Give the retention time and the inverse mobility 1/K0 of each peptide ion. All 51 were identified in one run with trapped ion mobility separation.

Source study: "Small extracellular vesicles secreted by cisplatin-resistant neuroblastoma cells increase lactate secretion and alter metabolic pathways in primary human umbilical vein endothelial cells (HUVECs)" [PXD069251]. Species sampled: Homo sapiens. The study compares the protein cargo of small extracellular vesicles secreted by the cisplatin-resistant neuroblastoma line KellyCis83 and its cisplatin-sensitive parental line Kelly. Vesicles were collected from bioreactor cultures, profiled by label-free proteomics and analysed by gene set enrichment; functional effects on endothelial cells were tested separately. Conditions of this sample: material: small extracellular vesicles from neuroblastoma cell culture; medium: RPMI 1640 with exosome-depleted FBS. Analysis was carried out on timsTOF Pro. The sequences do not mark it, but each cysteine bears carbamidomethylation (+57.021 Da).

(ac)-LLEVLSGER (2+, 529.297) RT 45.5 min; 1/K0 = 0.848
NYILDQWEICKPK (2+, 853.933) RT 35.1 min; 1/K0 = 1.133
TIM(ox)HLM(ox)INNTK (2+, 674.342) RT 13.9 min; 1/K0 = 0.969
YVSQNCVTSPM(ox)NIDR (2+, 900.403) RT 19.7 min; 1/K0 = 1.068
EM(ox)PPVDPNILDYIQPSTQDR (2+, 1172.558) RT 48.7 min; 1/K0 = 1.245
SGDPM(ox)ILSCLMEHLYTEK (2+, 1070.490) RT 49.7 min; 1/K0 = 1.236
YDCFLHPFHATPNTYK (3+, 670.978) RT 27.3 min; 1/K0 = 0.880
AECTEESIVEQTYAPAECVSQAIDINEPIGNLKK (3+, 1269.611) RT 46.5 min; 1/K0 = 1.121
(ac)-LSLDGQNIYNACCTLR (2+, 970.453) RT 39.9 min; 1/K0 = 1.133
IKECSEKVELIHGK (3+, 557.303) RT 11.6 min; 1/K0 = 0.839
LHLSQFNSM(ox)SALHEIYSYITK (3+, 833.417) RT 46.7 min; 1/K0 = 0.962
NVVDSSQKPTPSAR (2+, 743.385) RT 10.3 min; 1/K0 = 1.019
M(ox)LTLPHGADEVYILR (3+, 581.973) RT 37.6 min; 1/K0 = 0.832
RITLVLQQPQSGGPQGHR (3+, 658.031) RT 20.2 min; 1/K0 = 0.900
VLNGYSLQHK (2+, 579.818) RT 14.8 min; 1/K0 = 0.930
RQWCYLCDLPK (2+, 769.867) RT 30.6 min; 1/K0 = 1.048
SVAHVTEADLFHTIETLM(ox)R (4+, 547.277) RT 44.1 min; 1/K0 = 0.811
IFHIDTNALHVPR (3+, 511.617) RT 32.0 min; 1/K0 = 0.812
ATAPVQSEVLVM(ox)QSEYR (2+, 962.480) RT 28.6 min; 1/K0 = 1.123
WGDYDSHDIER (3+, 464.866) RT 18.8 min; 1/K0 = 0.780
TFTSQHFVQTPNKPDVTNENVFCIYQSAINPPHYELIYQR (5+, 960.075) RT 45.0 min; 1/K0 = 1.144
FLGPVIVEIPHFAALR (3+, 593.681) RT 51.3 min; 1/K0 = 0.910
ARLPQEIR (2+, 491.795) RT 12.9 min; 1/K0 = 0.843
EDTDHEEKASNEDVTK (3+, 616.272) RT 8.0 min; 1/K0 = 0.859
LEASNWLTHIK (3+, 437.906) RT 31.3 min; 1/K0 = 0.773
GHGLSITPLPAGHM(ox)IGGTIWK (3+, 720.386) RT 34.7 min; 1/K0 = 0.897
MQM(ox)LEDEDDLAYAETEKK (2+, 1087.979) RT 26.1 min; 1/K0 = 1.223
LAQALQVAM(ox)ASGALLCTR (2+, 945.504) RT 41.0 min; 1/K0 = 1.160
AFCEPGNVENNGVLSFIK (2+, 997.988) RT 44.5 min; 1/K0 = 1.155
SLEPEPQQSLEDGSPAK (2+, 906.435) RT 23.2 min; 1/K0 = 1.099
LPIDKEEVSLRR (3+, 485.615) RT 19.5 min; 1/K0 = 0.801
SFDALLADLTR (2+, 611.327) RT 49.8 min; 1/K0 = 0.924
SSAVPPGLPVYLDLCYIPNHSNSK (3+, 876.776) RT 47.0 min; 1/K0 = 1.010
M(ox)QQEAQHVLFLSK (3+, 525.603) RT 24.2 min; 1/K0 = 0.809
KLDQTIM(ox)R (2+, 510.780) RT 10.0 min; 1/K0 = 0.843
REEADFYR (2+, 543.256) RT 12.4 min; 1/K0 = 0.860
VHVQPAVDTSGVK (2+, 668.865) RT 15.1 min; 1/K0 = 0.954
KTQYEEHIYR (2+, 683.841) RT 10.4 min; 1/K0 = 0.965
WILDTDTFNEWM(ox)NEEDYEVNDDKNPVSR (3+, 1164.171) RT 47.4 min; 1/K0 = 1.039
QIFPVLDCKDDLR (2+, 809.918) RT 34.8 min; 1/K0 = 1.106
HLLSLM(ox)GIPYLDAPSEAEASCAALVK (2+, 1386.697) RT 48.0 min; 1/K0 = 1.388
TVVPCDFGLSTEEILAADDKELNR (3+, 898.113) RT 46.6 min; 1/K0 = 1.103
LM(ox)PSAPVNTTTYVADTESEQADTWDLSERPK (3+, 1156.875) RT 37.3 min; 1/K0 = 1.222
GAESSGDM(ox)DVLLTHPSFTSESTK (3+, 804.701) RT 29.3 min; 1/K0 = 1.028
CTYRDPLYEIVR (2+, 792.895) RT 33.5 min; 1/K0 = 1.043
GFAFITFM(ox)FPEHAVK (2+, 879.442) RT 47.4 min; 1/K0 = 1.159
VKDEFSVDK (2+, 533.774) RT 13.0 min; 1/K0 = 0.829
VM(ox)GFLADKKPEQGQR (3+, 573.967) RT 12.4 min; 1/K0 = 0.856
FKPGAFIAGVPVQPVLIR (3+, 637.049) RT 45.2 min; 1/K0 = 0.845
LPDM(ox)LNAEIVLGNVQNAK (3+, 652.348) RT 42.7 min; 1/K0 = 0.964
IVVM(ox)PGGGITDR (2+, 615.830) RT 22.2 min; 1/K0 = 0.906